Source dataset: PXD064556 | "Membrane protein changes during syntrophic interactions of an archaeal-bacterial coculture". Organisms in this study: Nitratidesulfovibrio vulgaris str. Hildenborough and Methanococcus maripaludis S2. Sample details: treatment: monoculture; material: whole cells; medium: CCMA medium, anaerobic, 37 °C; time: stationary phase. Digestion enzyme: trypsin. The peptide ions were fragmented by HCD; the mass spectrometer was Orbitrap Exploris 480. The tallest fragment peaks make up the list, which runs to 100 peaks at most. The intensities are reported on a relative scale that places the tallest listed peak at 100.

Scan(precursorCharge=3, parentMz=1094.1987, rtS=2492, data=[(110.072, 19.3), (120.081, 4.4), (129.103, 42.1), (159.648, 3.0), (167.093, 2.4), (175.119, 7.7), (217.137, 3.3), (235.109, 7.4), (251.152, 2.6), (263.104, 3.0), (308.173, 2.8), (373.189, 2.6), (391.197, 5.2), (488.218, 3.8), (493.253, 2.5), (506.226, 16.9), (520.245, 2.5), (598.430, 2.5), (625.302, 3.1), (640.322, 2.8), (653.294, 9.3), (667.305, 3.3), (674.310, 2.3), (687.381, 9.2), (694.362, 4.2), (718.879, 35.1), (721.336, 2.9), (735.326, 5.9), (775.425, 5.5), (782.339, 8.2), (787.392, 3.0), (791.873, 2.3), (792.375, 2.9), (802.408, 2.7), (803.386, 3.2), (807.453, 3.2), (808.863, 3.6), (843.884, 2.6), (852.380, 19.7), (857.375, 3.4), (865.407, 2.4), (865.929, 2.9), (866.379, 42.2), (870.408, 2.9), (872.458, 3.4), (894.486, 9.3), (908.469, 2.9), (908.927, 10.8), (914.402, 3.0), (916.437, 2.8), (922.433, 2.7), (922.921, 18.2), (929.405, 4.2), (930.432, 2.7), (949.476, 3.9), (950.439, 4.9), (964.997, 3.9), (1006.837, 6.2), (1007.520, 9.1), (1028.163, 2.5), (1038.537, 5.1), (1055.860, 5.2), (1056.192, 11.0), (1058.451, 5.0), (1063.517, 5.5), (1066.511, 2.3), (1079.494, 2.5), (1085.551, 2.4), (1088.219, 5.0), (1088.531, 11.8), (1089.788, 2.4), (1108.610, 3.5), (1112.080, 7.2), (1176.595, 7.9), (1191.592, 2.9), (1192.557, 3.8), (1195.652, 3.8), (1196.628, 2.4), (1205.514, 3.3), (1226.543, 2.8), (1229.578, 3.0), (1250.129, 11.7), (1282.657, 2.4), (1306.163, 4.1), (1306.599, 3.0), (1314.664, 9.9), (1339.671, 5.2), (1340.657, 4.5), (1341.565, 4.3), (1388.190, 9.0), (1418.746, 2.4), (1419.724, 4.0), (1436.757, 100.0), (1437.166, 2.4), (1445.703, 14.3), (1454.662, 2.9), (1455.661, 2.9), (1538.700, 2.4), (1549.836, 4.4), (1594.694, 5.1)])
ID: DFKDFEFEFFNAGHIPGSSTISLNYGGKR
Certainty: 99%
Monoisotopic mass: 3279.5625 Da
Matched intensity: 66%
Backbone bonds with an ion: 20 of 28
Species: Methanococcus maripaludis
Measured neutral mass: 3279.574 Da
Residues whose order the peaks leave open: N11-A12, P16-S18, T20-I21, N24-K28
Peak labels: 175.119 y1+ | 694.362 y6+ | 807.453 y7+ | 894.486 y8+ | 1108.610 y10+ | 1195.652 y11+ | 1436.757 y14+ | 718.879 y14++ | 1549.836 y15+ | 775.425 y15++ | 872.458 y17++ | 964.997 y19++ | 1038.537 y20++ | 1112.080 y21++ | 1176.595 y22++ | 1250.129 y23++ | 1314.664 y24++ | 1388.190 y25++ | 1445.703 y26++ | 1006.837 y27+++ | 1055.860 y28+++ | 263.104 b2+ | 391.197 b3+ | 506.226 b4+ | 653.294 b5+ | 782.339 b6+ | 929.405 b7+ | 1058.451 b8+ | 1205.514 b9+ | 1594.694 b13+ | 866.379 b14++ | 922.921 b15++ | 1418.746 y14-H2O+ | 1419.724 y14-NH3+ | 1437.166 y26-NH3++ | 373.189 b3-H2O+ | 488.218 b4-H2O+ | 857.375 b14-H2O++ | 914.402 b15-NH3++ | 235.109 a2+ | 625.302 a5+ | 1088.531 p-NH3+++ | 251.152 internal HI | 308.173 internal GHI | 520.245 internal KDFE | 110.072 immonium H | 120.081 immonium F | 1056.192 y28+++ M+1